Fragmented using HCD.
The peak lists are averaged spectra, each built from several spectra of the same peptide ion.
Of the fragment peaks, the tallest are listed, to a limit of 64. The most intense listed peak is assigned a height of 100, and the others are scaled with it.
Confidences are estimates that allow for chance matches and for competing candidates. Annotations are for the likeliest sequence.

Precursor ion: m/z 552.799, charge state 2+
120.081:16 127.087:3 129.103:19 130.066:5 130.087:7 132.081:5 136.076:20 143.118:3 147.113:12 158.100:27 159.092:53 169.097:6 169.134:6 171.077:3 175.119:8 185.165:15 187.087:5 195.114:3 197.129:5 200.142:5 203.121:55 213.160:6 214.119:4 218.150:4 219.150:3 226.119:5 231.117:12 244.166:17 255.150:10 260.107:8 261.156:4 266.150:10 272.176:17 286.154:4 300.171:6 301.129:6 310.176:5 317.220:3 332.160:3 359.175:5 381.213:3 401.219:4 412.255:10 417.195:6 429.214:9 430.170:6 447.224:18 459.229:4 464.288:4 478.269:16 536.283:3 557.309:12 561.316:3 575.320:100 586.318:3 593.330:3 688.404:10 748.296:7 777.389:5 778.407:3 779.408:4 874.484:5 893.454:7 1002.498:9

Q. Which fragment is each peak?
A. 129.103 -> y1-H2O, 130.087 -> y1-NH3, 136.076 -> Imm-Y, 147.113 -> y1, 159.092 -> Imm-W, 169.097 -> int PA, 195.114 -> int PP, 203.121 -> a2, 231.117 -> b2, 266.150 -> int PPA, 272.176 -> int WL-CO, 286.154 -> int VW, 300.171 -> int WL, 310.176 -> y2, 332.160 -> int PAY, 381.213 -> y3, 417.195 -> b3, 429.214 -> int PPAY, 478.269 -> y4, 575.320 -> y5, 688.404 -> y6, 874.484 -> y7

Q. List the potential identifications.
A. MVWLPPAYK
Match confidence: 99%

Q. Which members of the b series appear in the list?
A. b2 and b3.

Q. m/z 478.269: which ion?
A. m/z 478.269: y4, the last 4 residues (PAYK), charge 1+.